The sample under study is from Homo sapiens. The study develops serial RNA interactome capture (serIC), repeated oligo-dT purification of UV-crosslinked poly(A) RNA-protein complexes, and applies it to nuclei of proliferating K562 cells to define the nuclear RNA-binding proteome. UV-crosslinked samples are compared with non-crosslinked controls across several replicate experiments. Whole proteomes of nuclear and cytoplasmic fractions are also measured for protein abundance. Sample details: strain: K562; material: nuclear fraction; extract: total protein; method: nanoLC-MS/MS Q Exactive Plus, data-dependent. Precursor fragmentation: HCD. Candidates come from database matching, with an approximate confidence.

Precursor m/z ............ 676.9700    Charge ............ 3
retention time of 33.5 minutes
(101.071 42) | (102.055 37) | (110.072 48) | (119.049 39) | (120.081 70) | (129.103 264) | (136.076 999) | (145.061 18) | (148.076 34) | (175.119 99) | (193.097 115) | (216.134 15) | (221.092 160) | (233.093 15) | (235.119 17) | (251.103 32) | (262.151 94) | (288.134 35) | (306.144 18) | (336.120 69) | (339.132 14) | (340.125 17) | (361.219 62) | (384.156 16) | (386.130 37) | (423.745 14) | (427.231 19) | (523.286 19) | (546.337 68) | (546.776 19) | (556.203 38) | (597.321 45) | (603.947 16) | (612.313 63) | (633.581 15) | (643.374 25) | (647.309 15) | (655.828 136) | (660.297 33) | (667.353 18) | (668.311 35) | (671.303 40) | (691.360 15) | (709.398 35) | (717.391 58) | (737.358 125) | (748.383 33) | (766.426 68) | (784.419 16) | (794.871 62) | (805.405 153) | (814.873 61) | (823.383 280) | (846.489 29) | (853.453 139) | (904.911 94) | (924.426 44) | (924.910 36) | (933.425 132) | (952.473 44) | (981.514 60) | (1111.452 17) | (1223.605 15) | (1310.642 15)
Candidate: YGYGDYSNQQSGYGKVSR 90%
Theoretical neutral mass: 2027.8973 Da | Error: -4.5 ppm | Explained intensity: 73% | Cleavages seen: 15 of 17 | From protein: Heterogeneous nuclear ribonucleoprotein D0 (HNRNPD, Q14103) | Protein's organism: Homo sapiens | Neutral mass: 2027.888 Da | Order taken from the database: N8-Q9, G14-K15
Annotated peaks:
immonium Q	101.071
immonium Y	136.076
internal SG	145.061
y1	175.119
a2	193.097
b2	221.092
internal YS-H2O	233.093
internal YS	251.103
y2	262.151
internal YGD	336.120
y3	361.219
b3	384.156
y8^2	427.231
y5	546.337
y10-NH3^2	546.776
b5	556.203
y11^2	612.313
y12-NH3^2	647.309
y12^2	655.828
prec-NH3^3	671.303
y6	709.398
y13^2	737.358
y7	766.426
y14^2	794.871
y15-NH3^2	814.873
y15^2	823.383
y8	853.453
y16^2	904.911
y17-H2O^2	924.426
y17-NH3^2	924.910
y17^2	933.425
y9	981.514
y11	1223.605
y12	1310.642